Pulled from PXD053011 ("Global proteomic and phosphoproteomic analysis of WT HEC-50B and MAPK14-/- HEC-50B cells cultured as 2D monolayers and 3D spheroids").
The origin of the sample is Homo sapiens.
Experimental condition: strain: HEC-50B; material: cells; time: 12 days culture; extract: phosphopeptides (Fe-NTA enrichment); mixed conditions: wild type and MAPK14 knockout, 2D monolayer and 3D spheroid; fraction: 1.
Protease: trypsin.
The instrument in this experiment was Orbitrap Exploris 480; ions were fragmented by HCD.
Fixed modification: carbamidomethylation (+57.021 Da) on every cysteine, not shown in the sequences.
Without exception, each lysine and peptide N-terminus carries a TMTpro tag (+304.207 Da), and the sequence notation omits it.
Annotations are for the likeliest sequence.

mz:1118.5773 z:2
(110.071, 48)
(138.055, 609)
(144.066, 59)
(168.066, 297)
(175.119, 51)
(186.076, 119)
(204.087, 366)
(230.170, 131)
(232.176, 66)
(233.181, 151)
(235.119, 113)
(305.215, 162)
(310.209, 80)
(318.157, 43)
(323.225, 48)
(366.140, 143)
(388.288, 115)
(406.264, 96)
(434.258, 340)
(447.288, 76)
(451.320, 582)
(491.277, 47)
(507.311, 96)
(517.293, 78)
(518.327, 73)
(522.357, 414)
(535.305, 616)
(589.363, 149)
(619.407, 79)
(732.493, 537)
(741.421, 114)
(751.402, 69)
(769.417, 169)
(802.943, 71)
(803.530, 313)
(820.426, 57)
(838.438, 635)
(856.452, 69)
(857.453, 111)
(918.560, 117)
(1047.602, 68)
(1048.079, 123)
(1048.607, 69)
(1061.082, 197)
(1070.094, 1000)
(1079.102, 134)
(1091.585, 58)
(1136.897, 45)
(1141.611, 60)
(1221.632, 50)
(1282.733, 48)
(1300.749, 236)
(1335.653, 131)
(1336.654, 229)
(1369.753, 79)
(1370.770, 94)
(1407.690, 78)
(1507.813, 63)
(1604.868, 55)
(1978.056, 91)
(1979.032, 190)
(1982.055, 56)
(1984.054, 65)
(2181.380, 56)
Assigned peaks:
  451.320 y(1)+ +K
  522.357 y(2)+ +A
  732.493 y(4)+ +PI
  803.530 y(5)+ +A
  918.560 y(6)+ +D
  1047.602 y(7)+ +E
  1300.749 y(10)+ +PGV
  434.258 b(1)+ +E
  535.305 b(2)+ +T
  769.417 b(4)+ +PH
  1282.733 y(10)-H2O+
  517.293 b(2)-H2O+
  751.402 b(4)-H2O+
  838.438 b(5)-H3PO4+
  1091.585 b(8)-H3PO4+
  1335.653 b(10)-H3PO4+
  406.264 a(1)+
  507.311 a(2)+
  741.421 a(4)+
  235.119 internal-PH
  110.071 imm H
  305.215 tag ion
  1048.607 y(7)+ isotope
Putative IDs:
1. ETPHS(+79.97)PGVEDAPIAK: 0.99
Precursor error: -1.5 ppm; Bond coverage: 10 of 14; Protein match: LIM domain and actin-binding protein 1 (LIMA1, Q9UHB6); Position in protein: 486-500; Species: Homo sapiens; Precursor neutral mass: 2235.140 Da; Stretches of unproven order: P3-H4, P6-V8, P12-I13